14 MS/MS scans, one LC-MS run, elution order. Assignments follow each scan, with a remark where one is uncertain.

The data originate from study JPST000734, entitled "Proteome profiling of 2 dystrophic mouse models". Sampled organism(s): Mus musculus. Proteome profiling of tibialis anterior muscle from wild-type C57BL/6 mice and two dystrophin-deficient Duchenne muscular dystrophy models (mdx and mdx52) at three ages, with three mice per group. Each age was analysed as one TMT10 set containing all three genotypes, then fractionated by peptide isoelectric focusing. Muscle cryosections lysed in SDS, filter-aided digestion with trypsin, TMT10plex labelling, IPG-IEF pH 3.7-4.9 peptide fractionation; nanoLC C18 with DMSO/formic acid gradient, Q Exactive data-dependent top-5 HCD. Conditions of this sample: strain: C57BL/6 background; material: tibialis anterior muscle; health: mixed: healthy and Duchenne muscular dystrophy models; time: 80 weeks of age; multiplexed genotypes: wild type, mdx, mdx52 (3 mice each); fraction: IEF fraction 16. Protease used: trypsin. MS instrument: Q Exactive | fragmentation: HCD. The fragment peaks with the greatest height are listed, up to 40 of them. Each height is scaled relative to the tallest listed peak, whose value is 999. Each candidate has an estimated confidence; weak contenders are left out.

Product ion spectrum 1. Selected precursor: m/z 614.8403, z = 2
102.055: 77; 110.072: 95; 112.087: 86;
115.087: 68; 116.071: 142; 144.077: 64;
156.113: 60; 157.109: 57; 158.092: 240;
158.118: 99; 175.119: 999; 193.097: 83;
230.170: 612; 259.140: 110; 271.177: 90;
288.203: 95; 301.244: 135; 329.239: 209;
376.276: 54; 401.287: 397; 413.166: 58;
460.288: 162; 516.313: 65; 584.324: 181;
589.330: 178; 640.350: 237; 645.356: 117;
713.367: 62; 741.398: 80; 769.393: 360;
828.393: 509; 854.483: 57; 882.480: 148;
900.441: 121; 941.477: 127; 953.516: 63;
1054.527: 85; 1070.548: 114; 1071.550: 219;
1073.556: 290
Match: (+229.16)-VVD(-18.01)DELATR
Reliability: 0.45
Next best: (+229.16)-VVDD(-18.01)ELATR (confidence 0.45)
Localization is not certain.
Neutral mass: 1227.666 Da
Interpreted peaks (best match): {"immonium E": 102.055, "immonium R-17": 112.087, "y1-18": 157.109, "y1-17": 158.092, "y1": 175.119, "whole tag": 230.170, "y2-17": 259.140, "a1": 301.244, "b1": 329.239, "y4": 460.288, "y5": 589.330, "b4": 640.350, "a5": 741.398, "b5": 769.393, "a6": 854.483, "b6": 882.480, "y8": 900.441, "b7": 953.516}

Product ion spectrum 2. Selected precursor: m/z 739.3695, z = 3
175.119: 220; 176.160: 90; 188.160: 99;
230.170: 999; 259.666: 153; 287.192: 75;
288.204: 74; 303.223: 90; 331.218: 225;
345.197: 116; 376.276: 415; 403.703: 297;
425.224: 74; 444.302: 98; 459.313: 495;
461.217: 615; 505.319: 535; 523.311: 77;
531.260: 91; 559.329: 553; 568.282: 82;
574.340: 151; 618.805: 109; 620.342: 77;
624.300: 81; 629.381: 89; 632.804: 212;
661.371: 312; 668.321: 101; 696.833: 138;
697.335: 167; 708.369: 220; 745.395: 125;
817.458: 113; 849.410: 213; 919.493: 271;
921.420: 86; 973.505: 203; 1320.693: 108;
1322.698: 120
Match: (+229.16)-DRW(+3.99)DDLTEAGVSDM(+15.99)K(+229.16)
Reliability: 0.85
Cleavages seen: 9 of 14 | Neutral mass: 2215.087 Da | Order not shown by the fragments: R2-D4, L6-T7, V11-D13
Interpreted peaks: {"whole tag": 230.170, "b1": 345.197, "y1": 376.276, "b4(2+)": 403.703, "y2-64": 459.313, "b5(2+)": 461.217, "y2": 523.311, "b7(2+)": 568.282, "y3-64": 574.340, "b8(2+)": 632.804, "y4-64": 661.371, "b9(2+)": 668.321, "b10(2+)": 696.833, "y11-17(2+)": 697.335, "y6-64": 817.458, "b5": 921.420}

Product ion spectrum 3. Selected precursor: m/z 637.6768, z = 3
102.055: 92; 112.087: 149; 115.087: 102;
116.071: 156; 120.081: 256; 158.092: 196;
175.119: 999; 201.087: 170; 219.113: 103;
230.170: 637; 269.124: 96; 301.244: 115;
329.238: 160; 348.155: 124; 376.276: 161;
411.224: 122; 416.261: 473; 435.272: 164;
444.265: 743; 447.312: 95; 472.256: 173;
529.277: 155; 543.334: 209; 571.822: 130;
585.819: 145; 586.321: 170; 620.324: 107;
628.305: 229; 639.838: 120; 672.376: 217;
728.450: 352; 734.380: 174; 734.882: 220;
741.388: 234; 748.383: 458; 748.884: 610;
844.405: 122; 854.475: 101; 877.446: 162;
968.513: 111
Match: (+229.16)-VDVERDNLIDD(-18.01)LQR
Reliability: 0.45
Next best: (+229.16)-VDVERDNLID(-18.01)DLQR (confidence 0.45)
Localization is not certain.
Neutral mass: 1910.009 Da
Interpreted peaks (best match): {"immonium E": 102.055, "immonium R-17": 112.087, "y1-17": 158.092, "y1": 175.119, "whole tag": 230.170, "a1": 301.244, "b1": 329.238, "y3": 416.261, "b2": 444.265, "b6(2+)": 472.256, "b7(2+)": 529.277, "b3": 543.334, "b8(2+)": 585.819, "b8(2+) 13C": 586.321, "y10(2+)": 620.324, "y5": 628.305, "b4": 672.376, "y12(2+)": 734.380, "y12(2+) 13C": 734.882, "y6": 741.388, "b11(2+)": 748.383, "b11(2+) 13C": 748.884, "y7": 854.475, "y8": 968.513}

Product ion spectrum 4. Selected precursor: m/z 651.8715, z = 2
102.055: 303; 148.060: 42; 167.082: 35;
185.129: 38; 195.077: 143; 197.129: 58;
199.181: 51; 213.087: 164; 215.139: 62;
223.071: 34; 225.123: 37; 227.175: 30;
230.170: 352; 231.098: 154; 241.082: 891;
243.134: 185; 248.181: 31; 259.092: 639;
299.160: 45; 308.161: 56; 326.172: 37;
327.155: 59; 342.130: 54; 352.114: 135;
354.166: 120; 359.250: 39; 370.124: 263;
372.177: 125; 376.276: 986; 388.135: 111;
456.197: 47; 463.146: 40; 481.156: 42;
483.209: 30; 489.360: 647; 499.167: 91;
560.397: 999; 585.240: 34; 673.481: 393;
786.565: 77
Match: EEEELIALK(+229.16)
Reliability: 0.99
Cleavages seen: 7 of 8 | Neutral mass: 1301.728 Da | Order not shown by the fragments: none
Interpreted peaks: {"a1": 102.055, "internal-IA": 185.129, "internal-LI-28": 199.181, "internal-EL-28": 215.139, "internal-EL-18": 225.123, "internal-LI": 227.175, "whole tag": 230.170, "a2": 231.098, "b2-18": 241.082, "internal-EL": 243.134, "b2": 259.092, "internal-EEL-18": 354.166, "y1-17": 359.250, "b3-18": 370.124, "internal-EEL": 372.177, "y1": 376.276, "b3": 388.135, "y2": 489.360, "b4-18": 499.167, "y3": 560.397, "y4": 673.481, "y5": 786.565}

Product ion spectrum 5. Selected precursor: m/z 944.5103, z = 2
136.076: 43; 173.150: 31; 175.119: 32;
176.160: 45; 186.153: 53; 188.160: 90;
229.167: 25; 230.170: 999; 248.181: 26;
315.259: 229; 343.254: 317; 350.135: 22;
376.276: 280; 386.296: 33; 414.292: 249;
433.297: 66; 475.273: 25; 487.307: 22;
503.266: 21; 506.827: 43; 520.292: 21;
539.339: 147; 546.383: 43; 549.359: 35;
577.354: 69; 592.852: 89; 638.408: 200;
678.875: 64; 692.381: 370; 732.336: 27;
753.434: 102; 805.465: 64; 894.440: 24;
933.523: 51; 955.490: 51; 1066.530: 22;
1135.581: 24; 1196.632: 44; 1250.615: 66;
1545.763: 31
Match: (+229.16)-IAYDLQSDN(+0.98)VYK(+229.16)
Reliability: 0.99
Cleavages seen: 10 of 11 | Neutral mass: 1887.006 Da | Order not shown by the fragments: S7-D8
Interpreted peaks: {"immonium Y": 136.076, "whole tag": 230.170, "a1": 315.259, "b1": 343.254, "internal-AYD": 350.135, "y1": 376.276, "a2": 386.296, "b2": 414.292, "y2": 539.339, "a3": 549.359, "b3": 577.354, "y3": 638.408, "b4": 692.381, "y4": 753.434, "b5": 805.465, "b6": 933.523, "y6": 955.490, "y7-17": 1066.530, "b8": 1135.581, "y8": 1196.632, "b9": 1250.615, "y11": 1545.763}

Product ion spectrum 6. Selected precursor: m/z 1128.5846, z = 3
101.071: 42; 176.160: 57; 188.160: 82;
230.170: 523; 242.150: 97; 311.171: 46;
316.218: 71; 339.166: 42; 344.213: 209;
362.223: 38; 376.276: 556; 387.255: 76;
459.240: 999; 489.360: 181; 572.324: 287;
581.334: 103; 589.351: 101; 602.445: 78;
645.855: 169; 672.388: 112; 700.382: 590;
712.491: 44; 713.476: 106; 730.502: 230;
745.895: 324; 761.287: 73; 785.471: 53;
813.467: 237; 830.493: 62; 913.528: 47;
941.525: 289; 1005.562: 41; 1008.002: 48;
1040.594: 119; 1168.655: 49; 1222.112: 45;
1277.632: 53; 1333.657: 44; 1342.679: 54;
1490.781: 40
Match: unknown
Neutral mass: 3382.732 Da

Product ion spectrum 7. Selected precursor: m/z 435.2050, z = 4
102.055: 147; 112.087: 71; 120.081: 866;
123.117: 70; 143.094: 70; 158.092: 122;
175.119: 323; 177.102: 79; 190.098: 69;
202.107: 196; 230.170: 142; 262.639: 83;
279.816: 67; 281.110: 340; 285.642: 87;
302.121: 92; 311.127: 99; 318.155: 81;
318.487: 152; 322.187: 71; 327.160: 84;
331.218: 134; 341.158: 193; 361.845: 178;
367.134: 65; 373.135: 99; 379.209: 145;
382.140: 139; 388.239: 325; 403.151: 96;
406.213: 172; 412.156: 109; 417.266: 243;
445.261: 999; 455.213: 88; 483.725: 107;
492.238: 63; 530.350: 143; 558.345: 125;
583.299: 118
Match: (+229.16)-TGGLEIDSDFGGFR + a calcium ion in place of two protons (+37.947 Da) (site open)
Reliability: 0.90
Neutral mass: 1736.791 Da
Interpreted peaks: {"immonium E": 102.055, "immonium R-17": 112.087, "immonium F": 120.081, "y1-17": 158.092, "y1": 175.119, "whole tag": 230.170, "y2": 322.187, "b1": 331.218, "y3": 379.209, "b2": 388.239, "y7-18(2+)": 403.151, "y7(2+)": 412.156, "a3": 417.266, "b3": 445.261, "a4": 530.350, "b4": 558.345, "y5": 583.299}

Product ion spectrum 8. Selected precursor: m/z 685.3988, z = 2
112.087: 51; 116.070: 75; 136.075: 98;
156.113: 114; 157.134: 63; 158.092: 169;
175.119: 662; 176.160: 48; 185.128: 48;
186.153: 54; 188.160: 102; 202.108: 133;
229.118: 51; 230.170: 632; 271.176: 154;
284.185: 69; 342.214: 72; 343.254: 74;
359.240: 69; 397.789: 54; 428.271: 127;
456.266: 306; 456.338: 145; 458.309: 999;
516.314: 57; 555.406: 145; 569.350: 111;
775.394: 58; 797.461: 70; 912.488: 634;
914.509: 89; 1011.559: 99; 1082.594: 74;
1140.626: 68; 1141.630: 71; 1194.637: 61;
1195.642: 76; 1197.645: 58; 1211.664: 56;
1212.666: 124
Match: (+229.16)-PEIDLDVALR
Reliability: 0.99
Cleavages seen: 7 of 9 | Neutral mass: 1368.783 Da | Specificity: one end was not made by the enzyme | Order not shown by the fragments: P1-E2, D4-L5
Interpreted peaks: {"immonium R-17": 112.087, "internal-AL-28": 157.134, "y1-17": 158.092, "y1": 175.119, "internal-AL": 185.128, "internal-ID": 229.118, "whole tag": 230.170, "y2-17": 271.176, "y3-17": 342.214, "y3": 359.240, "a2": 428.271, "b2": 456.266, "y4": 458.309, "b3": 569.350, "b5": 797.461, "b6": 912.488, "b7": 1011.559, "b8": 1082.594}

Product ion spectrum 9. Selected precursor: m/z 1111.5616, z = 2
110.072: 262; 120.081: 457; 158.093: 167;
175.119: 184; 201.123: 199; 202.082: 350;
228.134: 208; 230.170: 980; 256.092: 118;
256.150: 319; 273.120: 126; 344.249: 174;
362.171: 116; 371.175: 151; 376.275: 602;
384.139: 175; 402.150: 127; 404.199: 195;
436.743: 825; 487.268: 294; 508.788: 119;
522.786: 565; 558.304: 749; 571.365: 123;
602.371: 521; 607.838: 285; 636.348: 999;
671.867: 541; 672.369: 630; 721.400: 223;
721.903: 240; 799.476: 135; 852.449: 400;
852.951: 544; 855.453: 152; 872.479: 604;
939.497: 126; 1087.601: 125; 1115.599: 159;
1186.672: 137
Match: (+229.16)-RGTGGVDTAAVGAVFDISNAD
Reliability: 0.85
Cleavages seen: 7 of 20 | Neutral mass: 2221.109 Da | Specificity: one end was not made by the enzyme | Order not shown by the fragments: R1-D7, T8-A10, F15-D16, I17-D21
Interpreted peaks: {"immonium F": 120.081, "internal-AVG": 228.134, "whole tag": 230.170, "internal-SNA": 273.120, "internal-VFD": 362.171, "b10(2+)": 558.304, "b11(2+)": 607.838, "b12(2+)": 636.348, "b13(2+)": 671.867, "b13(2+) 13C": 672.369, "b14(2+)": 721.400, "b14(2+) 13C": 721.903, "b16(2+)": 852.449, "b16(2+) 13C": 852.951, "b7-17": 855.453, "b7": 872.479, "a10": 1087.601, "b10": 1115.599}

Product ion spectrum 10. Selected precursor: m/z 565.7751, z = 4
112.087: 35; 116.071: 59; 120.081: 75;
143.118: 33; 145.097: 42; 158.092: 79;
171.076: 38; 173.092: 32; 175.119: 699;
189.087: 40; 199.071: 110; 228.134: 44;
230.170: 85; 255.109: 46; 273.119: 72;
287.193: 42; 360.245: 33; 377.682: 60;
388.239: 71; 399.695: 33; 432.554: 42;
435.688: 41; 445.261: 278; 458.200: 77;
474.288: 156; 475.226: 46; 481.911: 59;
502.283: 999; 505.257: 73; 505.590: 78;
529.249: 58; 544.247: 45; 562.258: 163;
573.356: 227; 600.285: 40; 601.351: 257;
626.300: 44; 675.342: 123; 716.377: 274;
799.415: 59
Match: (+229.16)-GTGGVDTAAVGAVFDISNADR, carrying a potassium ion in place of a proton (+37.956 Da) at an undetermined site
Reliability: 0.90
Neutral mass: 2259.071 Da
Interpreted peaks: {"immonium R-17": 112.087, "immonium F": 120.081, "internal-TA-28": 145.097, "y1-17": 158.092, "internal-TA": 173.092, "y1": 175.119, "internal-AVG": 228.134, "whole tag": 230.170, "y2-17": 273.119, "b1": 287.193, "a2": 360.245, "b2": 388.239, "b3": 445.261, "y4-17": 458.200, "a4": 474.288, "y4": 475.226, "b4": 502.283, "y5-18": 544.247, "y5": 562.258, "a5": 573.356, "b5": 601.351, "y6": 675.342, "b6": 716.377, "b7-18": 799.415}

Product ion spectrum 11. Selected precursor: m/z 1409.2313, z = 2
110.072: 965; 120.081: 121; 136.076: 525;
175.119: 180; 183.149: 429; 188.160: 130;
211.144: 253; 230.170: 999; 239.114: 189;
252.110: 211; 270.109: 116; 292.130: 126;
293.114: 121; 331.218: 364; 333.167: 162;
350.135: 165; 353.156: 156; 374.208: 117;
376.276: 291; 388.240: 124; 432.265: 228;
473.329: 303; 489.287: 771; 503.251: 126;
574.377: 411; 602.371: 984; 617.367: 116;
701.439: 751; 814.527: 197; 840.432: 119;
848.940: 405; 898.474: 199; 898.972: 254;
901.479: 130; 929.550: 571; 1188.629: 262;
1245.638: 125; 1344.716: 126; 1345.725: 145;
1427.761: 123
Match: (+229.16)-TTGIVLDSGDGVTHNVPIYEGYALP
Reliability: 0.99
Cleavages seen: 11 of 24 | Neutral mass: 2816.448 Da | Specificity: one end was not made by the enzyme | Order not shown by the fragments: S8-D10, G11-V12, T13-N15, P17-P25
Interpreted peaks: {"immonium H": 110.072, "immonium Y": 136.076, "y2-18": 211.144, "whole tag": 230.170, "internal-TH": 239.114, "internal-HN": 252.110, "internal-GYA": 292.130, "internal-YE": 293.114, "b1": 331.218, "internal-YEG": 350.135, "internal-THN": 353.156, "internal-PIY": 374.208, "b2": 432.265, "b3": 489.287, "internal-PIYE": 503.251, "a4": 574.377, "b4": 602.371, "b5": 701.439, "b6": 814.527, "b15-17(2+)": 840.432, "b15(2+)": 848.940, "b16(2+)": 898.474, "b16(2+) 13C": 898.972, "b7": 929.550, "b10": 1188.629, "b12": 1344.716, "b12 13C": 1345.725, "b13-18": 1427.761}

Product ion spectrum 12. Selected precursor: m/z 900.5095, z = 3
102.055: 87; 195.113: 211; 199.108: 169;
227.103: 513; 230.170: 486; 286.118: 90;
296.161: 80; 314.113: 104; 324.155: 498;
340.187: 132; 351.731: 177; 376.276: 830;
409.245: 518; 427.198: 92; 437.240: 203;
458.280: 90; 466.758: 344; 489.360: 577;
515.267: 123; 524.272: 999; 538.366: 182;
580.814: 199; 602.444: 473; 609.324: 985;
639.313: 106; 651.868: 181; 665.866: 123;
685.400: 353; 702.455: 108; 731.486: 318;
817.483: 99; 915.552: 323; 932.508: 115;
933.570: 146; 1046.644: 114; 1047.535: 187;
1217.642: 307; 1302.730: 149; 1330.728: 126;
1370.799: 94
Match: (+229.16)-K(+229.16)DDDDLGIPPEIW(+15.99)ELLK(+229.16)
Reliability: 0.75
Neutral mass: 2698.507 Da
Interpreted peaks: {"immonium E": 102.055, "internal-PP": 195.113, "internal-PE-28": 199.108, "internal-PE": 227.103, "whole tag": 230.170, "internal-PPE": 324.155, "internal-PEI": 340.187, "b2(2+)": 351.731, "y1": 376.276, "b3(2+)": 409.245, "internal-IPPE": 437.240, "y5-18(2+)": 458.280, "b4(2+)": 466.758, "y2": 489.360, "b5-18(2+)": 515.267, "b5(2+)": 524.272, "b6(2+)": 580.814, "y3": 602.444, "b7(2+)": 609.324, "internal-PPEIW(+15.99)": 639.313, "b8(2+)": 665.866, "y9(2+)": 685.400, "b2": 702.455, "y4": 731.486, "b3": 817.483, "y5-18": 915.552, "b4": 932.508, "y6": 1046.644, "b5": 1047.535, "b7": 1217.642, "a8": 1302.730, "b8": 1330.728}

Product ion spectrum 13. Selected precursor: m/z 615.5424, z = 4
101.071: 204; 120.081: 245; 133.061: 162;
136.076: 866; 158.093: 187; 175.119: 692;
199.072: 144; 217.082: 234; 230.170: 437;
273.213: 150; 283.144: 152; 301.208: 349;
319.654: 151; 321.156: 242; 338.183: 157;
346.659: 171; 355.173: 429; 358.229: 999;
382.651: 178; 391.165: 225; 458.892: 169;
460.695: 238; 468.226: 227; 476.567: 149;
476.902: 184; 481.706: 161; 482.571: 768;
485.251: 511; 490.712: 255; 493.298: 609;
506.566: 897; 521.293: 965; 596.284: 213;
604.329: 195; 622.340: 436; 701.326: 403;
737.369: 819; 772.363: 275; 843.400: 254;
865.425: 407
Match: (+229.16)-AGYTDQVVIGMDVAASEFYR with a calcium ion in place of two protons (+37.947 Da); the site is not settled
Reliability: 0.90
Neutral mass: 2458.140 Da
Interpreted peaks: {"immonium Q": 101.071, "immonium F": 120.081, "immonium Y": 136.076, "y1-17": 158.093, "y1": 175.119, "internal-TD-18": 199.072, "internal-TD": 217.082, "whole tag": 230.170, "a1": 273.213, "b1": 301.208, "y2-17": 321.156, "y2": 338.183, "b2": 358.229, "y3-17": 468.226, "y3": 485.251, "a3": 493.298, "b3": 521.293, "y4-18": 596.284, "b4-18": 604.329, "b4": 622.340, "y5": 701.326, "b5": 737.369, "y6": 772.363, "y7": 843.400, "b6": 865.425}

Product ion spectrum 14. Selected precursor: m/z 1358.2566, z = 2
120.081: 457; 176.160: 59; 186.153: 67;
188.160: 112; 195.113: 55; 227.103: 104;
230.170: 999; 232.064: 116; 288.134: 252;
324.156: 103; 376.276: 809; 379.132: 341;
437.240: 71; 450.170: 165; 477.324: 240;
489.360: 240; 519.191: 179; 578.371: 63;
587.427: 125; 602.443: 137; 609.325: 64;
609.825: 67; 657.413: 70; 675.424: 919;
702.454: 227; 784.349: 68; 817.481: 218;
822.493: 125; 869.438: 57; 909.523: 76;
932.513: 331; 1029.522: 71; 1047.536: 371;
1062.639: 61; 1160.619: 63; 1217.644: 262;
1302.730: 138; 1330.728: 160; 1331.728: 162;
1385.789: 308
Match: (+229.16)-K(+229.16)DDDDLGIPPEIW(+31.99)ELLK(+229.16)
Reliability: 0.85
Cleavages seen: 12 of 16 | Neutral mass: 2714.499 Da | Order not shown by the fragments: P9-E11, I12-E14
Interpreted peaks: {"whole tag": 230.170, "internal-PPE": 324.156, "y1": 376.276, "internal-IPPE": 437.240, "y2": 489.360, "b1": 587.427, "y3": 602.443, "b2": 702.454, "internal-PPEIW(+31.99)E": 784.349, "b3": 817.481, "b4": 932.513, "b5-18": 1029.522, "b5": 1047.536, "y6": 1062.639, "b6": 1160.619, "b7": 1217.644, "a8": 1302.730, "b8": 1330.728, "b8 13C": 1331.728, "y9": 1385.789}